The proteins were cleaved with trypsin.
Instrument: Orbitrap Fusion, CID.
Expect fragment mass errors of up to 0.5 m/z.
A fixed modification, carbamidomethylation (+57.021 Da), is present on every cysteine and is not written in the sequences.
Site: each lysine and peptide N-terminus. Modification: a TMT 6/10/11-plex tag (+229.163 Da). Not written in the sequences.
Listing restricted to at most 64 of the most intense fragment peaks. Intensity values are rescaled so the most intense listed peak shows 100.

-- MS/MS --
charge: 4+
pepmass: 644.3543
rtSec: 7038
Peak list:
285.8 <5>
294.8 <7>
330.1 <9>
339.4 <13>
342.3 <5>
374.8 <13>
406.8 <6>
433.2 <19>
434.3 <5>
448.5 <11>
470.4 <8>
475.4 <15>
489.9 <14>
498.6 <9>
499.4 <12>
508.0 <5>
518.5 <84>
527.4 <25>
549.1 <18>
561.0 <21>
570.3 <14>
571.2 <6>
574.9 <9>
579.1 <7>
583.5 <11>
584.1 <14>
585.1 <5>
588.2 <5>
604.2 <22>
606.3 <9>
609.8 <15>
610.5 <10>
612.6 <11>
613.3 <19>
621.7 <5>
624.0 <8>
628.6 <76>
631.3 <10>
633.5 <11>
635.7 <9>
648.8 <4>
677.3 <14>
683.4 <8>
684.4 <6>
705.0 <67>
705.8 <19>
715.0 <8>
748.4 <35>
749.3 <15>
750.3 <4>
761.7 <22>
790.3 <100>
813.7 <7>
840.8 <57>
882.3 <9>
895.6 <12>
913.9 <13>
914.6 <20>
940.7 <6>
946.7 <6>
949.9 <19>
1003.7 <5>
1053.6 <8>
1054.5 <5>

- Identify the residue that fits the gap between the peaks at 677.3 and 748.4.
  It works out to 71.1, which fits alanine (A) (residue mass 71.0).

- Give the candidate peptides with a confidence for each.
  {"GAM[Oxidation]TAAFTGLLAQFHELHGK": "almost certain"}

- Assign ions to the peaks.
  285.8 = y3(2+) | 342.3 = y4(2+) | 406.8 = y5(2+) | 433.2 = y2 | 434.3 = y2 iso1 | 475.4 = y6(2+) | 570.3 = y3 | 571.2 = y3 iso1 | 574.9 = b10-H2O(2+) | 588.2 = b4-H2O | 606.3 = b4 | 631.3 = b11-H2O(2+) | 633.5 = y15(3+) | 677.3 = b5 | 683.4 = y4 | 705.0 = y10(2+) | 715.0 = b18(3+) | 748.4 = b6 | 749.3 = b6 iso1 | 761.7 = y11(2+) | 790.3 = y12(2+) | 840.8 = y13(2+) | 913.9 = y14(2+) | 946.7 = b16(2+) | 1053.6 = b9 | 1054.5 = b9 iso1

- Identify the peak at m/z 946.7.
  m/z 946.7 represents b16(2+), namely the first 16 residues (GAMTAAFTGLLAQFHE), charge 2+.